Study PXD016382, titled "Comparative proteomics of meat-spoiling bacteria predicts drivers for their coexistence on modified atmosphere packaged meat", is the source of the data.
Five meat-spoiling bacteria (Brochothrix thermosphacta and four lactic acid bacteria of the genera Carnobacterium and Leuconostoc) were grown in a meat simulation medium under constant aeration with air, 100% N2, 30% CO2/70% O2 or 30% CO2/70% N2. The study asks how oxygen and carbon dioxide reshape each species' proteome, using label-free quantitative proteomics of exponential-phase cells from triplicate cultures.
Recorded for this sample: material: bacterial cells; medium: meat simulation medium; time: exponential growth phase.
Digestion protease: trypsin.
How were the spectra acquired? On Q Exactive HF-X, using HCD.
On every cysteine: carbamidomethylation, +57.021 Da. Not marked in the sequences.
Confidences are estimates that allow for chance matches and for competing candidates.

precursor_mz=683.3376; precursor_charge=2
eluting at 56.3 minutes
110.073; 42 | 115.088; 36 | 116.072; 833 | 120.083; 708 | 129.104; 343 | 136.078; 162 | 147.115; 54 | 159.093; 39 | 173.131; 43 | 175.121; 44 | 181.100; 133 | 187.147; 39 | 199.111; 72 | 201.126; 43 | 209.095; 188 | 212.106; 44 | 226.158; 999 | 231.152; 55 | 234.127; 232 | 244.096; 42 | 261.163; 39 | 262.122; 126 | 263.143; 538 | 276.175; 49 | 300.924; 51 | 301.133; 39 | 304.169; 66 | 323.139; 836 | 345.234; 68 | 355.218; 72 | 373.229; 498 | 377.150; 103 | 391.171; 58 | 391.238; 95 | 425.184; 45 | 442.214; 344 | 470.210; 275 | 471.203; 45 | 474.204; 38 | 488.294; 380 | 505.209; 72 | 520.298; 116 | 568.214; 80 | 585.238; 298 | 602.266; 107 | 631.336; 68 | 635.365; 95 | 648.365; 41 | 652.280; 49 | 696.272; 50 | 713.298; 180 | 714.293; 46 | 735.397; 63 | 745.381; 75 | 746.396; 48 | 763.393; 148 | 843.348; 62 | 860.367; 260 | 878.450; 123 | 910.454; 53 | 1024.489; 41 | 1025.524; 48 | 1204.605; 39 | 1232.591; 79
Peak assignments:
  116.072 y_1
  120.083 imm F
  199.111 a_2
  209.095 b_2-H2O
  212.106 PN internal
  226.158 PK internal
  234.127 NF-CO internal
  244.096 DQ internal
  262.122 NF internal
  263.143 y_2
  276.175 KF internal
  323.139 b_3-H2O
  373.229 y_3-H2O
  377.150 NFD internal
  391.238 y_3
  470.210 b_4-H2O
  474.204 PNFD internal
  488.294 y_4
  505.209 NFDQ internal
  520.298 FPKF internal
  585.238 b_5-H2O
  602.266 PNFDQ internal
  635.365 y_5
  713.298 b_6-H2O
  714.293 b_6-NH3
  746.396 y_6-NH3
  860.367 b_7-H2O
  878.450 y_7
  1025.524 y_8
  1232.591 b_10-H2O
Candidates, best first: {"EPNFDQFPKFP": 0.99}
Mods: none | Elemental formula: C66H88N14O18 | Calculated monoisotopic mass: 1364.6401 Da | Mass error: +15.0 ppm | Explained intensity: 74% | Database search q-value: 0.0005 | From protein: 1,4-dihydroxy-2-naphthoyl-CoA synthase (menB, A0A1D2LP08) | Position in protein: 263-273 | Organism: Brochothrix thermosphacta | Measured neutral mass: 1364.661 Da | Order not fixed by the main ion series: E1-N3, D5-Q6